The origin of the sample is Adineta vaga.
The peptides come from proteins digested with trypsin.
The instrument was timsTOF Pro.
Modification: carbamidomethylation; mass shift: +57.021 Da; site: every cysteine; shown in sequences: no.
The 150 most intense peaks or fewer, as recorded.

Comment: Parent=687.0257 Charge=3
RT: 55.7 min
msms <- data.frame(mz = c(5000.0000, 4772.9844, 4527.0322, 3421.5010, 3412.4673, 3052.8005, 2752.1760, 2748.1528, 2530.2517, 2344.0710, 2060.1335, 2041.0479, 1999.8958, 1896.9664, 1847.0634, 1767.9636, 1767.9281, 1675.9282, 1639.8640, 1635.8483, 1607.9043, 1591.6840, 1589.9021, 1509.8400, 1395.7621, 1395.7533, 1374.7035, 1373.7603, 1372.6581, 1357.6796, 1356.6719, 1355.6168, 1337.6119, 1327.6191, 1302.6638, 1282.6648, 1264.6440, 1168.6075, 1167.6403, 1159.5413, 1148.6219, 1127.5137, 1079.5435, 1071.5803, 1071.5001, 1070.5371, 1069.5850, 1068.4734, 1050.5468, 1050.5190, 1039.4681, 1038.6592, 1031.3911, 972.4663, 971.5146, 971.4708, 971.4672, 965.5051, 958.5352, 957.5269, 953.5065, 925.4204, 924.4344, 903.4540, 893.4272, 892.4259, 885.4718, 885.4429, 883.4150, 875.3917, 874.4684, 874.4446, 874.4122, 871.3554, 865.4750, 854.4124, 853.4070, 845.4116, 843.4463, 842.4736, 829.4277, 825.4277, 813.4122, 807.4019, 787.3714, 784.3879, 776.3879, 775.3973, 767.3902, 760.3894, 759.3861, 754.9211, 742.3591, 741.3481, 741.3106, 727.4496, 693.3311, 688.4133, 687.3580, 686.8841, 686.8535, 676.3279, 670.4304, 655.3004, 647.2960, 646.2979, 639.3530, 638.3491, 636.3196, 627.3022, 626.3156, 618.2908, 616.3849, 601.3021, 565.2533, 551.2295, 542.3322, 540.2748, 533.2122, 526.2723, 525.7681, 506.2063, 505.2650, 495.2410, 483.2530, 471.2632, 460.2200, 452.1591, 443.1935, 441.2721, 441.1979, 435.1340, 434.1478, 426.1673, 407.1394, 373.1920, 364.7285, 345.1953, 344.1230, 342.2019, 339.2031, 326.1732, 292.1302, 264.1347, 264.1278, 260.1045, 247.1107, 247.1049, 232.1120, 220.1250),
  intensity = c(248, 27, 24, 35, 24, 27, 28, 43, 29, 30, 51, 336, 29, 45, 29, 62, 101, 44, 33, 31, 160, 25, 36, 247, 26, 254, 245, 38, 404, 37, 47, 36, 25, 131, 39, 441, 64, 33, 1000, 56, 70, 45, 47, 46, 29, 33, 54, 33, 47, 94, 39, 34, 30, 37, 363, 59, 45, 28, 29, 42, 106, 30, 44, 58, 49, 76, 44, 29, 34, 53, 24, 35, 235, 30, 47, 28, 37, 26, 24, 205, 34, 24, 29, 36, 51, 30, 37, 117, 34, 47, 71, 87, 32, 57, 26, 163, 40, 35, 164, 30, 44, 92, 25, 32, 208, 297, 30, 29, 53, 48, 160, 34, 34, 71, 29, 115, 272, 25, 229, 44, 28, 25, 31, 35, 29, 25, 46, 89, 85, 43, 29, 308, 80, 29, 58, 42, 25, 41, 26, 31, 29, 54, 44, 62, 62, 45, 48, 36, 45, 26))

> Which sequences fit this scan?
QYCVILDPVEDGKPQLGK
Confidence: very strong, 99%

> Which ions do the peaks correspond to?
232.11 internal CV-CO, 260.10 internal CV, 264.13 a2, 292.13 b2, 326.17 internal LDP, 339.20 internal PQL, 342.20 internal ILD, 373.19 internal CVI, 434.15 b3-H2O, 435.13 b3-NH3, 441.20 internal DPVE, 441.27 internal VILD, 452.16 b3, 542.33 y5, 551.23 b4, 626.32 internal PVEDGK, 646.30 b5-H2O, 647.30 b5-H2O isotope, 670.43 y6, 727.45 y7, 754.92 y14^2, 759.39 b6-H2O, 760.39 b6-H2O isotope, 842.47 y8, 874.41 b7-H2O, 875.39 b7-NH3, 892.43 b7, 893.43 b7 isotope, 953.51 y9-H2O, 971.47 b8-H2O, 971.51 y9, 972.47 b8-H2O isotope, 1070.54 b9-H2O, 1167.64 y11, 1264.64 y12-H2O, 1282.66 y12, 1395.75 y13, 1589.90 y15-H2O, 1607.90 y15, 1767.93 y16

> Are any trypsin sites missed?
None were missed.